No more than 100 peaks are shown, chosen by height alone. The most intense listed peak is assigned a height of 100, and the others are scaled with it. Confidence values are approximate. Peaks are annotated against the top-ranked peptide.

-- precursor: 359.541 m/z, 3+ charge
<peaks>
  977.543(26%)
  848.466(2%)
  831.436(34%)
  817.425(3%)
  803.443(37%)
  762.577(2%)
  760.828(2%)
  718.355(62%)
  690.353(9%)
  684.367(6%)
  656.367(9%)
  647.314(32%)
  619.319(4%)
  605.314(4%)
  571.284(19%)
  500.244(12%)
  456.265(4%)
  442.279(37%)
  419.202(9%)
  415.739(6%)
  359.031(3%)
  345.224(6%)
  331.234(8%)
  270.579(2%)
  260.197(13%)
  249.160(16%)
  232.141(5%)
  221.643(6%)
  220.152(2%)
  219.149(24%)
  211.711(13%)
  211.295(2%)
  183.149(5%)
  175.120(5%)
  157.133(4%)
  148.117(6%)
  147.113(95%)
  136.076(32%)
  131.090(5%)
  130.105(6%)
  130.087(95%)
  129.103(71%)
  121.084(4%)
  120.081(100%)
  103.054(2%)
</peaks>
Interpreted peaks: y1 +K at 147.113, y2 +L at 260.197, y3 +A at 331.234, y7²⁺ at 415.739, y8 +F at 977.543, b7 at 817.425, y1-H2O at 129.103, y1-NH3 at 130.087, a2 at 219.149, internal FDR at 419.202, internal DRVE at 500.244, imm F at 120.081, imm F M+1 at 121.084, y1-H2O M+1 at 130.105, y1-NH3 M+1 at 131.090, y1 M+1 at 148.117, a2 M+1 at 220.152
Assignment: VFDRVEALK
Probability correct: 0.99
Molecular formula: C49H81N13O14
Intensity explained: 57%
Bonds covered: 5 of 8
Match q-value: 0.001
From protein: Aerobic glycerol-3-phosphate dehydrogenase (glpD, P18158)
Species: Bacillus subtilis

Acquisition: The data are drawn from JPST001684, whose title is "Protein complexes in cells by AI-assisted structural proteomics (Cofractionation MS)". organism=Bacillus subtilis subsp. subtilis str. 168. Sample conditions: strain: 168. Cleavage enzyme: trypsin. Mass spectrometer: Q Exactive.